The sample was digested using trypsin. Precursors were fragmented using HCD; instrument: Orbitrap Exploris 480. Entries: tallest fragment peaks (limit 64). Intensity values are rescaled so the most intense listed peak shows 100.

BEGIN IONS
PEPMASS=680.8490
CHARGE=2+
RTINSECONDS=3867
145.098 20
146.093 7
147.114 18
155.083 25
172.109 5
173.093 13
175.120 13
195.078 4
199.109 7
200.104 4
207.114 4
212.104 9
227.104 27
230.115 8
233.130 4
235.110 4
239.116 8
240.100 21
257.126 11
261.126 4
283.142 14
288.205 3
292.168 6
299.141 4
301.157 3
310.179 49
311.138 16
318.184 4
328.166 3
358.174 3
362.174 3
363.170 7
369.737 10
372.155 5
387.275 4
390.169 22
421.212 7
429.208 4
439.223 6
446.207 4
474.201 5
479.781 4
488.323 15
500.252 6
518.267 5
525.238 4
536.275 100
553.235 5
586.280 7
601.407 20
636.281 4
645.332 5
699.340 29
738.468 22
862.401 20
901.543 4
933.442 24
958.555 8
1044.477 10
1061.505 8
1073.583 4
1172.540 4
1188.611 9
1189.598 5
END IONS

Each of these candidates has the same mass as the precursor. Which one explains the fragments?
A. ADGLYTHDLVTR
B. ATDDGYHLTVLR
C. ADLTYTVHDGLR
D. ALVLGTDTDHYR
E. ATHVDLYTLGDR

B, peptide ATDDGYHLTVLR. Matched fragment ions of the b and y series: 3 for A, 13 for B, 3 for C, 2 for D and 5 for E.

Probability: 0.99
What each peak is: 145.098 a2, 155.083 b2-H2O, 173.093 b2, 175.120 y1, 288.205 y2, 369.737 y6(2+), 387.275 y3, 479.781 y8(2+), 488.323 y4, 601.407 y5, 645.332 y11(2+), 738.468 y6, 958.555 y8, 1073.583 y9, 1188.611 y10